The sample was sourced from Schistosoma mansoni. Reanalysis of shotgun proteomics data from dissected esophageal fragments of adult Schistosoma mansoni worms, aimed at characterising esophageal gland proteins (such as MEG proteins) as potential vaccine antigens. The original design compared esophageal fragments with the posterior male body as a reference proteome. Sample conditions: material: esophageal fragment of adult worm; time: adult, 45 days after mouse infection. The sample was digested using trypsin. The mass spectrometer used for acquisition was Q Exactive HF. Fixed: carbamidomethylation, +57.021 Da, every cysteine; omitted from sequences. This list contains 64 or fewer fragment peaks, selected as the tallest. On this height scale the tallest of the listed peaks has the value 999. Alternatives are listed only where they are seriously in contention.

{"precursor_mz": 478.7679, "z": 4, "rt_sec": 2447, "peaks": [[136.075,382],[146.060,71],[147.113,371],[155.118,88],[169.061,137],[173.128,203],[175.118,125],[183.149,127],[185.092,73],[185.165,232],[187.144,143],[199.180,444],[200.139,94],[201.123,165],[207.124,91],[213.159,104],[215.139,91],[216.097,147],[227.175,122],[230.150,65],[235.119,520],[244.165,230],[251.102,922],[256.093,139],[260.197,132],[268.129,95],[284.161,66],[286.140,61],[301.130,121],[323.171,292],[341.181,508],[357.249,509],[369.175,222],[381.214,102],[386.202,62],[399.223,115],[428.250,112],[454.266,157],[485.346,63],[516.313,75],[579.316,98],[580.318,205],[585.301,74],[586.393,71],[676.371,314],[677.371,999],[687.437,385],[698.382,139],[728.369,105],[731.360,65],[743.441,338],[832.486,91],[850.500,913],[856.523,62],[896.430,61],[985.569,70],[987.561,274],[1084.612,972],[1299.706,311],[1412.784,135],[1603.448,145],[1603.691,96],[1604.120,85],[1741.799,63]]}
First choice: EGSLIITNPHYTTKPLK, confident, 99%
Modifications: none
Chemical formula: C87H142N22O26
Precursor error: -2.1 ppm
Matched intensity: 39%
Bond coverage: 11 of 16
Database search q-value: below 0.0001
Measured neutral mass: 1911.042 Da
Residues the ladder does not order: E1-I5, T7-N8
Fragment assignments:
y9: 1084.61
y7: 850.50
y3: 357.25
y6: 687.44
Imm-Y: 136.08
y1: 147.11
y11: 1299.71
y8: 987.56
b4-H2O: 369.18
y12-NH3^2: 698.38
b3-H2O: 256.09
b2-H2O: 169.06
y12: 1412.78
y2: 260.20
int(TTKP): 428.25
int(PHYTTK): 728.37
y7-H2O: 832.49
y5: 586.39
y4: 485.35